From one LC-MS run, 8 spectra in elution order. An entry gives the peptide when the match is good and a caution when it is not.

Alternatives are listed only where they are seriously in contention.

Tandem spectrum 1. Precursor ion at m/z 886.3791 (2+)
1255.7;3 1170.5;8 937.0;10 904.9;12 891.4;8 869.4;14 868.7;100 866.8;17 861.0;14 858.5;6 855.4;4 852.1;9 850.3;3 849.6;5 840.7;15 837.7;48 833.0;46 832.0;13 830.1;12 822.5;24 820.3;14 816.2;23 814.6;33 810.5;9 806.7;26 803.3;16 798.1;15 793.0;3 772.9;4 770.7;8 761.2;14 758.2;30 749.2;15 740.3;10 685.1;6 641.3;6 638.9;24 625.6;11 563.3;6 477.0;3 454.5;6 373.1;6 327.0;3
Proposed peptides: not identified
Precursor neutral mass: 1770.744 Da

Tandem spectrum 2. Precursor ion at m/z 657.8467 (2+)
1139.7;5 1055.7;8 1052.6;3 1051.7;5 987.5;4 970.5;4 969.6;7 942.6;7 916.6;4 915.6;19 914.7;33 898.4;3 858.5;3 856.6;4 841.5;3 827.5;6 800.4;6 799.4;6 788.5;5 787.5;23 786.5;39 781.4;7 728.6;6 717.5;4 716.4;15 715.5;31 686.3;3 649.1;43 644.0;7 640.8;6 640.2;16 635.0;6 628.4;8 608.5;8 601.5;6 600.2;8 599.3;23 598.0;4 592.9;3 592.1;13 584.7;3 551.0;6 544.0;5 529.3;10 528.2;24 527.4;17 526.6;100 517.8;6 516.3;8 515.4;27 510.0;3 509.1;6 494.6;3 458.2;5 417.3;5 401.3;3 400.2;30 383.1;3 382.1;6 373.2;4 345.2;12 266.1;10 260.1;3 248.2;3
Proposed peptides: no peptide assigned
Precursor neutral mass: 1313.679 Da

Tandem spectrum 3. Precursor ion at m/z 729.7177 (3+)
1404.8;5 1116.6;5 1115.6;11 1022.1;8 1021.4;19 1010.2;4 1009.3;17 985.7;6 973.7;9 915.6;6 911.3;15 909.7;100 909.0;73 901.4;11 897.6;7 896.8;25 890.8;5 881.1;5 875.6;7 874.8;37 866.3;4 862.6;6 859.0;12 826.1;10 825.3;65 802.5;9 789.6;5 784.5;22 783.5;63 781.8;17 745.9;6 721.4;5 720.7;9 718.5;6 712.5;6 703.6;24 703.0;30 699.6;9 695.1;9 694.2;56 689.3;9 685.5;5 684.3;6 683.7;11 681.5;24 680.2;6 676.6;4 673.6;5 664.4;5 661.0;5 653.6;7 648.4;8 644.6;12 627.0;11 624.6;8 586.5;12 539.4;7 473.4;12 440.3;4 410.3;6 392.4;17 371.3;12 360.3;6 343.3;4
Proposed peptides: no confident match
Precursor neutral mass: 2186.131 Da

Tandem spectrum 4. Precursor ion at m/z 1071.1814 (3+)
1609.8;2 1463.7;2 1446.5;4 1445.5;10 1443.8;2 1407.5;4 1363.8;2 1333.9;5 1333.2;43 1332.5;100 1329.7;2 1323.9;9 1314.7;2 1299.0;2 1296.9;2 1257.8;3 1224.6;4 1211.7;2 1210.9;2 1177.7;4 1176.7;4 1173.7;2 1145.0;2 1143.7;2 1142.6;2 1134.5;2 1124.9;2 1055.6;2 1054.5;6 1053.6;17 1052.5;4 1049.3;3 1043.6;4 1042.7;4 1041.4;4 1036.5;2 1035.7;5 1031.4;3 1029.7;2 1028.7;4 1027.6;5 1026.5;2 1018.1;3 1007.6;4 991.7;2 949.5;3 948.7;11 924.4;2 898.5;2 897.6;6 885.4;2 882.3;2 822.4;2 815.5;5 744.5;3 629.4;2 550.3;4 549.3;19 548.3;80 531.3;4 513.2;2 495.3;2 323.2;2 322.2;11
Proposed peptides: no confident match
Precursor neutral mass: 3210.522 Da

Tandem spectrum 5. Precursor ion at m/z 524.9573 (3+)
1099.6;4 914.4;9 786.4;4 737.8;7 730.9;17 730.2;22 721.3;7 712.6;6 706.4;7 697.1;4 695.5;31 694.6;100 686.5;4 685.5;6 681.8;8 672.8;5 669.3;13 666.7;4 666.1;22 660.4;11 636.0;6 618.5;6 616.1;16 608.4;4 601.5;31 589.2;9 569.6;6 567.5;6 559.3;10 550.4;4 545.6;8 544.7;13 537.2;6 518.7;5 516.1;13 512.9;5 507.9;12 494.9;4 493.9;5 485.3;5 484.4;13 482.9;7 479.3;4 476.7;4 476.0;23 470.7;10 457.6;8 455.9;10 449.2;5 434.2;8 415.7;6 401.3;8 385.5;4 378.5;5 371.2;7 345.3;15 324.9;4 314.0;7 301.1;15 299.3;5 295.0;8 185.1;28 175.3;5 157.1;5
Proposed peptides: no reliable match
Precursor neutral mass: 1571.850 Da

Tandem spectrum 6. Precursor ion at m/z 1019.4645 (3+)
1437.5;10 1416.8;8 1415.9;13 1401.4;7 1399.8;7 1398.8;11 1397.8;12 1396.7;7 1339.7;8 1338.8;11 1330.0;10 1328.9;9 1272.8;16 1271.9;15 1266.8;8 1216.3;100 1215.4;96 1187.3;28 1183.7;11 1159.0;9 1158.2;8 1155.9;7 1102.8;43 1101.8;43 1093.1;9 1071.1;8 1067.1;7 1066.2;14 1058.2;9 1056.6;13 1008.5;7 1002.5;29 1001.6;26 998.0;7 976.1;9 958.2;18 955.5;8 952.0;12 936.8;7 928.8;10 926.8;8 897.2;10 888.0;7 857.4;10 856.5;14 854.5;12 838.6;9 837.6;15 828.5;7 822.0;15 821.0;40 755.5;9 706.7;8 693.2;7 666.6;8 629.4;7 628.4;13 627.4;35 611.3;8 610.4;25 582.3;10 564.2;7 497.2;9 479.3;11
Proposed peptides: no reliable match
Precursor neutral mass: 3055.372 Da

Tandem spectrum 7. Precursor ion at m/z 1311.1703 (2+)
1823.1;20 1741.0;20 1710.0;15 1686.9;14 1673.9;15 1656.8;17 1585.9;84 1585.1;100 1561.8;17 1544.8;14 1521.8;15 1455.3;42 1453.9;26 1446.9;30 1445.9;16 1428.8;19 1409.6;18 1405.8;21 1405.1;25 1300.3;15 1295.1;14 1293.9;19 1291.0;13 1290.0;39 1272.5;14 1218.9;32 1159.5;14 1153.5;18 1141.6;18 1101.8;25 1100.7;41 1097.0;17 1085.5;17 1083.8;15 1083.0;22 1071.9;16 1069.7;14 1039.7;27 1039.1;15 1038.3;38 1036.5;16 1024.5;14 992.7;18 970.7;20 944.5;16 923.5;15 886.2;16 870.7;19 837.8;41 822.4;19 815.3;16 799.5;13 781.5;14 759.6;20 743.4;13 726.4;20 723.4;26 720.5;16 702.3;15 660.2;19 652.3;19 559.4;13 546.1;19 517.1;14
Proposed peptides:
* GELGYTVLDIDETDRELLVDVTR (90%)
Error: +1.1 ppm; Precursor neutral mass: 2620.326 Da; Stretches of unproven order: G1-V7, L8-D9, I10-D11, E12-D14, E16-R23
Assigned peaks: 944.5 y8 | 1100.7 y9 | 1445.9 y12 | 723.4 y12(2+) | 1673.9 y14 | 837.8 y14(2+) | 720.5 b7 | 1521.8 b14 | 1428.8 y12-NH3 | 1656.8 y14-NH3 | 702.3 y6 or b7-H2O | 815.3 b8-H2O or y7 | 1101.8 y9+i

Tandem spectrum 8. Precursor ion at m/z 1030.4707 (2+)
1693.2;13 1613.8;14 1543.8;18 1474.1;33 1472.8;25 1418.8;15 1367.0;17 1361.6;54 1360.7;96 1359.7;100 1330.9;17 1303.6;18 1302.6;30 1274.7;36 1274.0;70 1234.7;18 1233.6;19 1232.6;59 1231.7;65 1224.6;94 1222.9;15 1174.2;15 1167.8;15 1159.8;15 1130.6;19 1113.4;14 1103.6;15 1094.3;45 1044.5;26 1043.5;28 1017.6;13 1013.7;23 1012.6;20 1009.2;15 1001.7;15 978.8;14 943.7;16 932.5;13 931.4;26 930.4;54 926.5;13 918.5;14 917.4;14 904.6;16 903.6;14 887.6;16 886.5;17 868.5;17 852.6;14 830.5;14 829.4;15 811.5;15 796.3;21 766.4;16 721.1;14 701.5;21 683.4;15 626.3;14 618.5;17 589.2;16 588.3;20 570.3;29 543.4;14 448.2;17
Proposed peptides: none found
Precursor neutral mass: 2058.927 Da

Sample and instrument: The sample was sourced from Cutibacterium granulosum DSM 20700. Digestion of the proteins employed trypsin. The mass spectrometer used was Orbitrap Fusion Lumos, with CID as the fragmentation method. Fragment m/z values are accurate only to about 0.5.